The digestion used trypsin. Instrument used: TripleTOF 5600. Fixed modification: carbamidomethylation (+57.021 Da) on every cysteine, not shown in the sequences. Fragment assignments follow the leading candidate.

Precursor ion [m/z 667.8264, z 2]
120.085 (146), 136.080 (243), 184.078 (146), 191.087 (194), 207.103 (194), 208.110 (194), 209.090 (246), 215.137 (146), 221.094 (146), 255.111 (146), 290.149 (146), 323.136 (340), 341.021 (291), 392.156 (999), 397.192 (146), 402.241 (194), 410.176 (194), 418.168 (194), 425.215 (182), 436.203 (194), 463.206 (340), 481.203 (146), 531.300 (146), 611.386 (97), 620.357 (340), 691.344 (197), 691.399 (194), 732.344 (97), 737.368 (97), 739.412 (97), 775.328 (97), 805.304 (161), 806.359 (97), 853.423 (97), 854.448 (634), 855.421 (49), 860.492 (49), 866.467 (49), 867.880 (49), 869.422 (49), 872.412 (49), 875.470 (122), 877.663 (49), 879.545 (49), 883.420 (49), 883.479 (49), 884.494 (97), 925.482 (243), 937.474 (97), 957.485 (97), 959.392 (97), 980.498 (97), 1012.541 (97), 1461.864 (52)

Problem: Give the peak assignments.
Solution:
b2	209.090
AAF internal	290.149
b3	323.136
b4-18	392.156
y3	402.241
b5	481.203
y4-18	531.300
y5	620.357
y6	691.399
y7	854.448
y8	925.482
y9	1012.541

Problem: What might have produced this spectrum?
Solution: {"(pyro)-QPNSAYAAFLNR": "confident"}

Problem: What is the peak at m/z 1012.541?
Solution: The signal at m/z 1012.541 is annotated y9: the last 9 residues (SAYAAFLNR), charge 1+.

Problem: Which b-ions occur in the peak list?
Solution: b2, b3 and b5.

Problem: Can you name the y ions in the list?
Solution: y3, y5, y6, y7, y8 and y9.